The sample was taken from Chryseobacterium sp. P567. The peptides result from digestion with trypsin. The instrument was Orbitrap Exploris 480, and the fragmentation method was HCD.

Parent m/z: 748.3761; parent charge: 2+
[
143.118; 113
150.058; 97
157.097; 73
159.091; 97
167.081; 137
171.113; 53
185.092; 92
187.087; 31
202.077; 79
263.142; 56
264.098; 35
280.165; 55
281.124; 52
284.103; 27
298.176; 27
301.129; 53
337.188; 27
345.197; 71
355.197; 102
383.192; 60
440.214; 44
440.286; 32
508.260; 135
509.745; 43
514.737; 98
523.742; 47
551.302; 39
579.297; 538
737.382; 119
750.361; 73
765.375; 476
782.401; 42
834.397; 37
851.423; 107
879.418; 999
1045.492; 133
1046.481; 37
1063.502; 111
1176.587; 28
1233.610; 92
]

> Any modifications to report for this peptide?
Yes, record a TMT 6/10/11-plex tag on the N-terminus.

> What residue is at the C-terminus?
Methionine, M.

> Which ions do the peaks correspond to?
143.12 is int(LG-CO) | 150.06 is y1 | 157.10 is int(PS-CO) | 159.09 is Imm-W | 167.08 is int(PS-H2O) | 171.11 is int(LG) | 185.09 is int(PS) | 263.14 is y2 | 280.17 is int(PSL-H2O) | 298.18 is int(PSL) | 301.13 is int(WN) | 345.20 is b1 | 355.20 is int(PSLG) | 508.26 is b2 | 551.30 is a3 | 579.30 is b3 | 737.38 is a4 | 765.38 is b4 | 851.42 is a5 | 879.42 is b5 | 1045.49 is b7-H2O | 1046.48 is b7-NH3 | 1063.50 is b7 | 1176.59 is b8 | 1233.61 is b9

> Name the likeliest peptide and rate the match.
(tmt)-DYAWNPSLGIM (prob. 99%)